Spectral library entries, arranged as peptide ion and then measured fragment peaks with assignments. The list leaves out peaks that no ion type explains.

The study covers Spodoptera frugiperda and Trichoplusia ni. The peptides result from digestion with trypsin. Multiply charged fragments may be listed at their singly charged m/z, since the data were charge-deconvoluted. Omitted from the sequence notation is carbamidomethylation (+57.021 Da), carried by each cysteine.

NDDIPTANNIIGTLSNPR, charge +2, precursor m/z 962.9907
171.1127	6	int IG
173.1282	4	int LS-CO
175.1189	10	y1
181.0971	4	int PT-H2O
183.1492	4	int IP-CO
199.1072	5	int PT
201.1234	7	int LS
202.0818	3	a2
211.1438	4	int IP
213.0502	6	b2-NH3
215.1388	3	int TL
228.1337	3	int NI
229.0929	3	int NN
230.0770	59	b2
252.1336	4	int PTA-H2O
255.1453	5	y2-NH3
270.1441	3	int PTA
272.1715	16	y2
327.0935	5	b3-H2O
328.0764	8	b3-NH3
345.1037	69	b3
384.1877	6	int PTAN
386.2151	3	y3
430.1933	12	a4
458.1858	5	b4
473.2458	7	y4
498.2269	6	int PTANN
586.3292	7	y5
611.3142	10	int PTANNI
687.3804	4	y6
744.3996	35	y7
857.4836	36	y8
970.5699	9	y9
1084.6101	9	y10
1198.6494	16	y11
1269.6954	6	y12
1370.7415	7	y13
1449.7806	10	y14-H2O
1467.7906	100	y14
Probability: 99%

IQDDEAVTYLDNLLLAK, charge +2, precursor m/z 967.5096
129.1022	18	y1-H2O
130.0865	10	y1-NH3
147.1127	25	y1
200.1391	9	y2-H2O
201.0869	14	int EA
218.1498	40	y2
225.1232	40	b2-NH3
227.0662	13	int DE-H2O
227.1753	8	int LL
228.1343	10	int NL
231.0608	16	int DD
242.1498	83	b2
244.0928	39	int QD
245.0762	25	int DE
316.1136	39	int DEA
331.2336	44	y3
341.2181	18	int NLL
342.0920	26	int DDE-H2O
343.1608	26	int LDN
357.1769	28	b3
359.1192	27	int QDD
360.1028	32	int DDE
415.1836	9	int DEAV
431.1409	59	int DDEA
444.3175	42	y4
456.2454	26	int LDNL
472.2003	19	b4
488.1617	23	int QDDE
557.4020	15	y5
583.2327	8	b5-H2O
654.2720	9	b6-H2O
671.4448	33	y6
672.2819	11	b6
786.4733	29	y7
899.5566	32	y8
1062.6202	40	y9
1163.6666	100	y10
1262.7386	38	y11
1333.7720	26	y12
1692.8621	17	y15
Probability: 99%

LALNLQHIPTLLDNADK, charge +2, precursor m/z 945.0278
110.0717	13	imm H
129.1024	16	y1-H2O
130.0865	11	y1-NH3
147.1129	19	y1
157.1337	11	a2
185.1286	27	b2
200.1395	11	int LN-CO
223.1556	8	int HI-CO
228.1344	25	int LN
251.1507	9	int HI
262.1398	24	y2
294.1805	5	int IPT-H2O
298.2124	10	b3
299.1716	14	int ALN
312.1909	10	int IPT
333.1769	13	y3
341.2160	12	int LNL
379.2089	14	int LQH
412.2569	22	b4
425.2758	6	int IPTL
430.1930	5	y4-NH3
447.2200	29	y4
493.2492	6	int NLQH
497.3446	6	a5
525.3408	9	b5
540.3069	15	int PTLLD
562.2477	18	y5
636.3739	6	b6-NH3
675.3273	14	y6
762.4630	15	a7
773.4329	10	b7-NH3
790.4570	43	b7
875.5459	9	a8
886.5218	6	b8-NH3
903.5417	25	b8
969.4951	11	y9-NH3
986.5156	100	y9
1099.6007	18	y10
1236.6573	21	y11
1347.6951	9	y12-NH3
1574.8193	6	y14-NH3
1889.0497	10	precursor
Probability: 99%

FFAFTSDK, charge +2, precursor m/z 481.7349
120.0810	100	imm F
129.1024	26	y1-H2O
130.0864	14	y1-NH3
147.1128	18	y1
191.1178	5	int FA-CO
219.1128	4	int FA
231.1129	6	int FT-H2O
249.1232	2	int FT
262.1394	5	y2
267.1496	17	a2
295.1421	5	b2
349.1717	7	y3
450.2196	6	y4
597.2880	5	y5
668.3250	10	y6
815.3885	3	y7
Probability: 99%